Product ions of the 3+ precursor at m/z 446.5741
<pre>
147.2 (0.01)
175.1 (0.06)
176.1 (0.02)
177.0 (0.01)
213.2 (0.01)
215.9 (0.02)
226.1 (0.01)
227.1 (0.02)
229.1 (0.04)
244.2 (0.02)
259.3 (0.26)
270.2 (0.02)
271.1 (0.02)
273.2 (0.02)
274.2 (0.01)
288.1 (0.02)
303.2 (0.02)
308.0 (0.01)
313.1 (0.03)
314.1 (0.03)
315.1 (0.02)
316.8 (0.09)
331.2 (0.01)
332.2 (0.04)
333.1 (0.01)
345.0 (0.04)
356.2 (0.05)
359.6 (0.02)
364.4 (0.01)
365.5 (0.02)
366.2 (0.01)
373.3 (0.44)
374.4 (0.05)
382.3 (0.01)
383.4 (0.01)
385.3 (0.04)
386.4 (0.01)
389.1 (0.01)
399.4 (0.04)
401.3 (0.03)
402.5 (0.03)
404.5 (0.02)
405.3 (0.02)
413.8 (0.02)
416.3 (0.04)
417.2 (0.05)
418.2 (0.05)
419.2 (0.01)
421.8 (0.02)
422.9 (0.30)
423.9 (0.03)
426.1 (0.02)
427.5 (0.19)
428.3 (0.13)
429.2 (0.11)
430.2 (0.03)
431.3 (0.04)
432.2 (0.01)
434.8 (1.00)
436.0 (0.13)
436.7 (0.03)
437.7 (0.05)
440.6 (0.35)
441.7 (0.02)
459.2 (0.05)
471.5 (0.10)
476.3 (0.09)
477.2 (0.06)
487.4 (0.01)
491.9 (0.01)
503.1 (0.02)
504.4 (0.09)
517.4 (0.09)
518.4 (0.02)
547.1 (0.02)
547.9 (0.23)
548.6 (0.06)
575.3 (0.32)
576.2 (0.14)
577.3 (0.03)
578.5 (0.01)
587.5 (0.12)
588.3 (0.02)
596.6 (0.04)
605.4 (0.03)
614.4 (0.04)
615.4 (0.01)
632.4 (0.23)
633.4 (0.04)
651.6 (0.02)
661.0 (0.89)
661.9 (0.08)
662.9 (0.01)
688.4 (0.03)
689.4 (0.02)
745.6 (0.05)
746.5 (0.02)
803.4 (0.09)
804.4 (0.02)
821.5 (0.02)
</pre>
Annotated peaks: 416.3 = y3, 517.4 = y4, 259.3 = y4++, 632.4 = y5, 316.8 = y5++, 745.6 = y6, 373.3 = y6++, 422.9 = y7++, 504.4 = y8++, 547.9 = y9++, 605.4 = y10++, 313.1 = b3-H2O, 476.3 = b4-H2O, 575.3 = b5-H2O, 803.4 = b7-H2O, 587.5 = b10-H2O++, 440.6 = precursor-H2O+++, 576.2 = b5-H2O M+1, 633.4 = y5 M+1, 746.5 = y6 M+1, 804.4 = b7-H2O M+1
Match: QDSYVLDTLRK 99%
Modified residues: none; Share of listed intensity explained: 41%; Cleavages seen: 8 of 10; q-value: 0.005; Measured neutral mass: 1336.700 Da

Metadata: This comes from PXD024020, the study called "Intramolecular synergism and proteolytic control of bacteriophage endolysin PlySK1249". Species in the dataset: Streptococcus agalactiae FSL S3-026 and Streptococcus dysgalactiae subsp. equisimilis SK1249. For digestion, trypsin was used. Fragment tolerance: 0.5 m/z.